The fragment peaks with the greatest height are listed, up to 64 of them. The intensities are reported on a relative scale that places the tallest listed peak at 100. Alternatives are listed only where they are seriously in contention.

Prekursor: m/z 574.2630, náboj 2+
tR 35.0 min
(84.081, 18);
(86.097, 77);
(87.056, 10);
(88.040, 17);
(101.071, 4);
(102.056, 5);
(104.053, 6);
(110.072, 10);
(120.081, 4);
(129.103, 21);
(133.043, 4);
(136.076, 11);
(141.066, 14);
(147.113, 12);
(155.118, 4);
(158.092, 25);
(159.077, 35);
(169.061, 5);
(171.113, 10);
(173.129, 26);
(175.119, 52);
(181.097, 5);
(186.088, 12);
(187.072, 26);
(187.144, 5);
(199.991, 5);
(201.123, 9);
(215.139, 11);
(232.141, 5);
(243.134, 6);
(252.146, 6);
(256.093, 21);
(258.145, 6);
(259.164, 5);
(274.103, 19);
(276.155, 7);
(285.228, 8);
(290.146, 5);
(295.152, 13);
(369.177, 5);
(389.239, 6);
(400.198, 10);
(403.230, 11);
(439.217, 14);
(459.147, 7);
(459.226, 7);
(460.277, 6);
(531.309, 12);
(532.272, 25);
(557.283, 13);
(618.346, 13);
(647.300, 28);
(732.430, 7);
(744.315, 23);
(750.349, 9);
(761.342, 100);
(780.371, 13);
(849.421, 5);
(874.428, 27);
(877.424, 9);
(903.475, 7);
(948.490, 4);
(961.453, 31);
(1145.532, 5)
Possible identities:
- DASINDEIDR (prob. 0.99)
Elemental formula: C45H74N14O21 | Monoisotopic mass: 1146.5153 Da | Error: -3.4 ppm | Intensity explained: 64% | Backbone bonds with an ion: 8 of 9 | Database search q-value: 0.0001 | Observed mass: 1146.511 Da
Assigned peaks: 761.34 y(6), 86.10 immonium L/I, 175.12 y(1), 159.08 a(2), 961.45 y(8), 647.30 y(5), 874.43 y(7), 187.07 b(2), 173.13 internal-SI-CO, 532.27 y(4), 158.09 y(1)-NH3, 744.32 y(6)-NH3, 256.09 b(3)-H2O, 274.10 b(3), 88.04 a(1), 215.14 internal-EI-CO, 403.23 y(3), 87.06 immonium N, 201.12 internal-SI, 243.13 internal-EI, 102.06 immonium E, 369.18 b(4)-H2O, 290.15 y(2), 169.06 b(2)-H2O

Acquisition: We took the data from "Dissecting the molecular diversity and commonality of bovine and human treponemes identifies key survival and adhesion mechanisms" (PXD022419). Sample conditions: organism: Treponema phagedenis; material: cell pellet. Protease: trypsin. Data were collected on Q Exactive.